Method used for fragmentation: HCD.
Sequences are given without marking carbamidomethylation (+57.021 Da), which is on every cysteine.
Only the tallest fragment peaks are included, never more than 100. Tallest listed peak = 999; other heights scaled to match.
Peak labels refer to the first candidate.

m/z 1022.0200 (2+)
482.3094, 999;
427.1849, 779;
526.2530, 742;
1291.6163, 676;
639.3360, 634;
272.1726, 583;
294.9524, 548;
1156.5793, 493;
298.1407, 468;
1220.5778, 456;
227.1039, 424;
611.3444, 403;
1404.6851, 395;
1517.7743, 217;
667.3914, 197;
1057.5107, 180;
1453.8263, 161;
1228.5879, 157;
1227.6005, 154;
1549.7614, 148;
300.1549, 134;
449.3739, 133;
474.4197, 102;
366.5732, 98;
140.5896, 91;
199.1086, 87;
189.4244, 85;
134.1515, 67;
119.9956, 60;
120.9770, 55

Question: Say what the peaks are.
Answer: y2 = 272.1726, y4 = 482.3094, y6 = 667.3914, y9 = 1057.5107, y10 = 1220.5778, y11 = 1291.6163, y12 = 1404.6851, y13 = 1517.7743, b2 = 227.1039, b3 = 298.1407, b4 = 427.1849, b5 = 526.2530, b6 = 639.3360, y10-CH4SO = 1156.5793, a2 = 199.1086, a6 = 611.3444, internal AEV = 300.1549

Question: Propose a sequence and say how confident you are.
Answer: PEAEVLLAYEM(ox)NGQPLPR (0.99)

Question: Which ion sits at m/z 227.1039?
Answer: The signal at m/z 227.1039 corresponds to b2, namely the first 2 residues (PE), charge 1+.

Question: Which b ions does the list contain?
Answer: b2, b3, b4, b5 and b6.

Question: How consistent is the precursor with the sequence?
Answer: Referenced to the computed m/z of 1022.0144, the error is +5.5 ppm.